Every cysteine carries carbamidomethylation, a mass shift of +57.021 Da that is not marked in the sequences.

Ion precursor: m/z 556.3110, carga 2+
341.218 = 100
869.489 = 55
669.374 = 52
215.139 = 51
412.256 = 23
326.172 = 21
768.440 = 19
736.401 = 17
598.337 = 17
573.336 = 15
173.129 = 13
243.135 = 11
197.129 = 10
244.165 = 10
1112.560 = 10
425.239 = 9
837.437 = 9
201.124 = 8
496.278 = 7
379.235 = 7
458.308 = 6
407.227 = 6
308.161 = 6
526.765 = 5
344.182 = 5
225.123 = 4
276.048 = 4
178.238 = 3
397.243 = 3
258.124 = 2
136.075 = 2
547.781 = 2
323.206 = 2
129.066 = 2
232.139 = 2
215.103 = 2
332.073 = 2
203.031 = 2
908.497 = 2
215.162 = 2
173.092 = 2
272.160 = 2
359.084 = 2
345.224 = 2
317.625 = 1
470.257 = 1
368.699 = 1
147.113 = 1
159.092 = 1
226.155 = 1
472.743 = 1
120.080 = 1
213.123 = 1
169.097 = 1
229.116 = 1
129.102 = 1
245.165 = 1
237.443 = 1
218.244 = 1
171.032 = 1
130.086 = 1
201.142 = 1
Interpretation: EITVAWAPPK, 99%
Formula: C53H82N12O14
Share of listed intensity explained: 75%
Measured neutral mass: 1110.607 Da
Residues whose order the peaks leave open: E1-I2
Assignments: 147.113: y(1); 244.165: y(2); 341.218: y(3); 412.256: y(4); 598.337: y(5); 669.374: y(6); 768.440: y(7); 869.489: y(8); 243.135: b(2); 344.182: b(3); 129.102: y(1)-H2O; 130.086: y(1)-NH3; 226.155: y(2)-H2O; 323.206: y(3)-H2O; 225.123: b(2)-H2O; 326.172: b(3)-H2O; 425.239: b(4)-H2O; 496.278: b(5)-H2O; 215.139: a(2); 169.097: AP internal; 173.129: TV-CO internal; 201.124: TV internal; 258.124: AW internal; 272.160: TVA internal; 159.092: imm(W)

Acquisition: Organisms in this study: Spodoptera frugiperda and Trichoplusia ni. Sample conditions: strain: High Five; material: cells; extract: tryptic peptides, high pH reversed-phase prefractionated; method: MaxQuant Andromeda peak list, HCD FTMS. The protease used was trypsin. Fragment m/z values are singly charged equivalents where a charge could be assigned, and as recorded otherwise.